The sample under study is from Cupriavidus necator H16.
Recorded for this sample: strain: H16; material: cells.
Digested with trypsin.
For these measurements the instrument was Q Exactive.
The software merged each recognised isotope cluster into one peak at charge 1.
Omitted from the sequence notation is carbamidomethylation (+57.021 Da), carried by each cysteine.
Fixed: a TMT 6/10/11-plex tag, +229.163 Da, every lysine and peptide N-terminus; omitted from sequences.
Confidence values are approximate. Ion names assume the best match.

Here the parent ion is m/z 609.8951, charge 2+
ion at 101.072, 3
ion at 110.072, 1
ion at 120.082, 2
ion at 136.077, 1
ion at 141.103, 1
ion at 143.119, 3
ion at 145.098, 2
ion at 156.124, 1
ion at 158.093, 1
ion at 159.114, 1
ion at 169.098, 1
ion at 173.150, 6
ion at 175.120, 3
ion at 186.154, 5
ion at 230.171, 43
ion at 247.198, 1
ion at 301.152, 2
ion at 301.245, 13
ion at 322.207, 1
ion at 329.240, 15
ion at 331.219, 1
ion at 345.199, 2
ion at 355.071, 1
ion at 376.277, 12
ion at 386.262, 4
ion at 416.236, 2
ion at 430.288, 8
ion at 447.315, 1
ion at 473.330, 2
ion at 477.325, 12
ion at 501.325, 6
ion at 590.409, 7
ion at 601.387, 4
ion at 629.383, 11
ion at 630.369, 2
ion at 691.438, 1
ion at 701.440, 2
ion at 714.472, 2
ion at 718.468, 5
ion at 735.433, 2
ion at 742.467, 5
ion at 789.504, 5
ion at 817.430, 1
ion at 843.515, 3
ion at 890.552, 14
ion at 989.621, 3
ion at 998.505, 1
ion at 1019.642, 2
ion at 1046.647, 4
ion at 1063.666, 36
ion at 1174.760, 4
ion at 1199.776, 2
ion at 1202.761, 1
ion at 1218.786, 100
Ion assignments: 376.277 -> y1 +K; 477.325 -> y2 +T; 590.409 -> y3 +I; 718.468 -> y4 +Q; 789.504 -> y5 +A; 890.552 -> y6 +T; 329.240 -> b1 +V; 430.288 -> b2 +T; 501.325 -> b3 +A; 629.383 -> b4 +Q; 742.467 -> b5 +I; 843.515 -> b6 +T; 701.440 -> y4-17; 301.245 -> a1; 473.330 -> a3; 714.472 -> a5; 601.387 -> precursor-17^2+; 1218.786 -> precursor; 301.152 -> TAQ internal; 101.072 -> imm Q; 230.171 -> intact tag
Matches:
#1 VTAQITK	0.99
Molecular formula: C49[13C]8H101N11[15N]2O15; Precursor mass error: +0.6 ppm; Intensity explained: 73%; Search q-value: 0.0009; Protein match: DUF5666 domain-containing protein (H16_A0496, Q0KEC5); Organism: Cupriavidus necator